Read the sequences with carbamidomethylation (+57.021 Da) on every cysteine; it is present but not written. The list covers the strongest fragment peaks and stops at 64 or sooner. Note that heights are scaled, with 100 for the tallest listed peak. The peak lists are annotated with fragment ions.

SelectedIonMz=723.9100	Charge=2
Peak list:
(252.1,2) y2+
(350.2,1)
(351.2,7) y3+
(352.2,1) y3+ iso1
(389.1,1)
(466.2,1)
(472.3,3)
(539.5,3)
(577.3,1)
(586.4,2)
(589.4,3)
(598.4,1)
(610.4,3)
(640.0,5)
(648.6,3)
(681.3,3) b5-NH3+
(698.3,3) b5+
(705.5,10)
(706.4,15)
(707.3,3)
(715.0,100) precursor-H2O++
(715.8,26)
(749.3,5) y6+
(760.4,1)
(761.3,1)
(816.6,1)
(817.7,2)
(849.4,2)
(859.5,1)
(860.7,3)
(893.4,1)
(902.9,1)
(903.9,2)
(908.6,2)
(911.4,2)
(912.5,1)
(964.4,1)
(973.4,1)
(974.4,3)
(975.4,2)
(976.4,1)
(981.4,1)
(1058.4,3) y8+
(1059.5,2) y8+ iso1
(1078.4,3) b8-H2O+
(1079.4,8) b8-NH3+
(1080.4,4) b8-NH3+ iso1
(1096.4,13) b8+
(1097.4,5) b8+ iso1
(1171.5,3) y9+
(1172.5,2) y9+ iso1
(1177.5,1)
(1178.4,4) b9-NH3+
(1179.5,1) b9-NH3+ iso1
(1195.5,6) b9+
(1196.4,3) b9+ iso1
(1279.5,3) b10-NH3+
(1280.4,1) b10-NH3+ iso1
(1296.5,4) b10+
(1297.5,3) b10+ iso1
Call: QFLFR[Label:13C(6)]PWDVTK[Label:2H(4)], secure
Calculated monoisotopic mass: 1445.8065 Da
Mass error: -0.7 ppm
Matched intensity: 62%
Bonds covered: 6 of 10
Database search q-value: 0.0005

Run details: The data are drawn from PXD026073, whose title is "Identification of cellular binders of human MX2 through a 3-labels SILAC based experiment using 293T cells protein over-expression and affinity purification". Organism of origin: Homo sapiens. Sample conditions: strain: 293T; material: cell lysate; extract: streptavidin affinity purification. The digestion used trypsin. MS instrument: LTQ Orbitrap Velos. Expect fragment mass errors of up to 0.5 m/z.